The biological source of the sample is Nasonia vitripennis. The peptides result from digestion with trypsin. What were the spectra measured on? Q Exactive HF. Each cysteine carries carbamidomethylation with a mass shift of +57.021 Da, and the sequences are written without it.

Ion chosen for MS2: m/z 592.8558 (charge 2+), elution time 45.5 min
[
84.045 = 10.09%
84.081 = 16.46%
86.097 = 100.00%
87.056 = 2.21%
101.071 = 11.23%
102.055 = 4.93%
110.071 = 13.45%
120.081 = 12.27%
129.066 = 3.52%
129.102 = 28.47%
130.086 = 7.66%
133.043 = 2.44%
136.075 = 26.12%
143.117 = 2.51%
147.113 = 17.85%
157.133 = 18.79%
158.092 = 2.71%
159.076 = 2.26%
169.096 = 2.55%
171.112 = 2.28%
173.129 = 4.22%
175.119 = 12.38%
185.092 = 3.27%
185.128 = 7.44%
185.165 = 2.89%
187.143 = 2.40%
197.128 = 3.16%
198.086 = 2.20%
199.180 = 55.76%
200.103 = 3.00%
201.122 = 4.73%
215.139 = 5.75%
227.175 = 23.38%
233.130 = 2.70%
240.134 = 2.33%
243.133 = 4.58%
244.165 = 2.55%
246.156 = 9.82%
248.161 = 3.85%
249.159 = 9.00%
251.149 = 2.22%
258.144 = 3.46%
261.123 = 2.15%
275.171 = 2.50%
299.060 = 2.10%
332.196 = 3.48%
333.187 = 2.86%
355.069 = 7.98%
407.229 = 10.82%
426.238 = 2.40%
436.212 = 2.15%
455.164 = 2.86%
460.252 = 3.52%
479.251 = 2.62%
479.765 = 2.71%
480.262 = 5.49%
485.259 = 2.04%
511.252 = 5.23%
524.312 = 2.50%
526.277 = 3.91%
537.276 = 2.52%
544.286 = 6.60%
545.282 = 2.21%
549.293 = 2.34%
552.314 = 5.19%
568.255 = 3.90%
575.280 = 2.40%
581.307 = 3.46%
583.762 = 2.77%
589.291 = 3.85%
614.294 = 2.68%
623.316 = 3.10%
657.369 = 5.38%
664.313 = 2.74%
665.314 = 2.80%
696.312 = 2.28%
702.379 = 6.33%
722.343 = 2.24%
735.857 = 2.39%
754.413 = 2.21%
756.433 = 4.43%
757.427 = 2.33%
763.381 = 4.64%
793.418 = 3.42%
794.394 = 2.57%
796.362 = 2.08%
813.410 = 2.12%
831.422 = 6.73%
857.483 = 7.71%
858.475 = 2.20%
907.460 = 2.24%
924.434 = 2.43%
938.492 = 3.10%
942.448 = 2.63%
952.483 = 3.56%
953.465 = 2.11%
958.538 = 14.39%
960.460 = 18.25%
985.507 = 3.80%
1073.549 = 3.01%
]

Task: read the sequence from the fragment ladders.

Precursor neutral mass is 1183.697 Da (m/z 592.8558, charge state 2+).

The y-ion series, read from the C-terminus, with a start of 19.018 (water plus a proton):
y1 147.113: +128.095 = K
y3 407.229: +260.116 = a gap consistent with L/I + M(+15.99), or P + Y
y4 544.286: +137.057 = H
y5 657.369: +113.083 = L/I
y6 756.433: +99.064 = V
y7 857.483: +101.050 = T
y8 958.538: +101.055 = T
Remainder from the last y ion to MH+: 226.17 = tentatively L/I + L/I

Partial sequence: {226.17}TTVLH{260.116}K. Read L as L or I.

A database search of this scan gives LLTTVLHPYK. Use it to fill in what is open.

The gap of 226.17 is LL, calculated 226.168.
The gap of 260.116 is PY, calculated 260.116.
Whole peptide: calculated 1183.696 Da, measured 1183.697.

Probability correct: 0.99
Fragment annotation: 84.081 is K-NH3 immonium; 86.097 is L/I immonium; 110.071 is H immonium; 129.102 is y1-H2O+; 130.086 is y1-NH3+; 136.075 is Y immonium; 147.113 is y1+; 173.129 is int TV-CO; 187.143 is int LT-CO; 197.128 is int LT-H2O; 199.180 is a2+; 201.122 is int TV; 215.139 is int LT; 227.175 is b2+; 233.130 is int PY-CO; 251.149 is int LH; 261.123 is int PY; 407.229 is y3+; 479.765 is y8++; 526.277 is y4-H2O+; 544.286 is y4+; 657.369 is y5+; 756.433 is y6+; 857.483 is y7+; 958.538 is y8+
Likely also present: LLEELEQGQK [z=2] - 275.171 is y2+; 460.252 is y4+; 485.259 is b4+; 589.291 is y5+; 702.379 is y6+; 831.422 is y7+; 960.460 is y8+; 1073.549 is y9+